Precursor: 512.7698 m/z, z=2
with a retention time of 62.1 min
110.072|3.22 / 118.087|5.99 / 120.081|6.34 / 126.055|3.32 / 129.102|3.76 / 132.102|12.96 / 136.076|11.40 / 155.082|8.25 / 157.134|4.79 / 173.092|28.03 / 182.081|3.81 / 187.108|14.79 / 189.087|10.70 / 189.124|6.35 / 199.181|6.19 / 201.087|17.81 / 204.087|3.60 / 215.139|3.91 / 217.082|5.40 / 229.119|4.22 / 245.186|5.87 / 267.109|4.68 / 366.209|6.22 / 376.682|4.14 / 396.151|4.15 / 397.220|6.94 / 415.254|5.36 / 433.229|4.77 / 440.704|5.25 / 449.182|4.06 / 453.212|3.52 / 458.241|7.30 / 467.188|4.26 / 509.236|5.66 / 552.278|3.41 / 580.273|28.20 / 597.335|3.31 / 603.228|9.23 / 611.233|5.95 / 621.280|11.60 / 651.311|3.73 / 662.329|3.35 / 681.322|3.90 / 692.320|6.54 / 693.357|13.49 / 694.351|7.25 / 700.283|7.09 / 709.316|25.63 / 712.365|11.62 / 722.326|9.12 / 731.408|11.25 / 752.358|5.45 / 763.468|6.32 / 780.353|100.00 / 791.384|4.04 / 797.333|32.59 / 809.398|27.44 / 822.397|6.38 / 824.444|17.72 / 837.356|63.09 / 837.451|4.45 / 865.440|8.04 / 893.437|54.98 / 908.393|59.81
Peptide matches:
  AEIEHEALI	0.99
PTMs: none
Explained intensity: 41%
Bond coverage: 5 of 8
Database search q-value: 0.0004
Protein: Dedicator of cytokinesis protein 7 (DOCK7, Q96N67)
Location: 1463-1471
Neutral mass: 1023.525 Da
Explained peaks:
b7	780.353
b8	893.437
b5	580.273
a2	173.092
b6	709.316
b2	201.087
y6-H2O	693.357
y1	132.102
a8	865.440
y2	245.186
int. EIEH	509.236
a7	752.358
int. EHEA	467.188
int. EHE	396.151
a6	681.322
a5	552.278
immonium H	110.072
Probable second peptide in the scan: SEFRAMDAV/2 at m/z 513.24, with y1 118.087, y2 189.124, b2 217.082, y6 662.329, b6 722.326, y7 809.398, b7 837.356, b8 908.393

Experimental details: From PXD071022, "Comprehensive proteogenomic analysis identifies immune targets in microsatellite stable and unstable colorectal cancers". Biological source: Homo sapiens. Recorded for this sample: material: primary tumor tissue (large intestine); clinical group: mucinous adenocarcinoma; extract: HLA class I peptides (W6/32 immunoprecipitation). Enzyme field: none; sample not digested. Data acquired on Orbitrap Ascend.